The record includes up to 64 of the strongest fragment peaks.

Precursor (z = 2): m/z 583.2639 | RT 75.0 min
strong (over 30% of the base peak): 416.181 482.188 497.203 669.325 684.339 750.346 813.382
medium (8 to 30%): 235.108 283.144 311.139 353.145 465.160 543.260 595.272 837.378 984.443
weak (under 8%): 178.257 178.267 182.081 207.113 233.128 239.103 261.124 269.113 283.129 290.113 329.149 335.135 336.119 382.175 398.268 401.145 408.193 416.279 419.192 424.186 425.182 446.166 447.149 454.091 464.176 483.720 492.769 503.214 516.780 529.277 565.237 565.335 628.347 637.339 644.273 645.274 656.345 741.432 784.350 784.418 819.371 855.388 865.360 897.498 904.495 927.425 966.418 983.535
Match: FYADPGVSFY
How sure: 98%
Molecular formula: C58H72N10O16; Share of listed intensity explained: 58%; Cleavages seen: 6 of 9; Source protein: Maturin (MTURN, Q8N3F0); Location: 33-42; Precursor neutral mass: 1164.513 Da; Stretches of unproven order: F1-Y2, P5-V7
Fragment assignments:
669.325 y6
497.203 b4
750.346 b7
416.181 y3
837.378 b8
984.443 b9
311.139 b2
283.144 a2
235.108 internal YA
207.113 internal YA-CO
855.388 y8
784.350 y7
182.081 y1
382.175 b3
329.149 y2
819.371 b8-H2O
Likely also present: YFPYLENGY (2+), giving y2 239.103, y3 353.145, b3 408.193, y4 482.188, y5 595.272, b5 684.339, b6 813.382, b7 927.425

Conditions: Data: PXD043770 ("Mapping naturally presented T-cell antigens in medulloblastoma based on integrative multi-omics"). The sample derives from Homo sapiens. Experimental condition: material: brain tumor tissue; clinical group: medulloblastoma; extract: HLA class I immunoprecipitation (W6/32). The peptides under study were measured in the absence of a protease digestion step. Setup: Orbitrap Fusion Lumos, CID.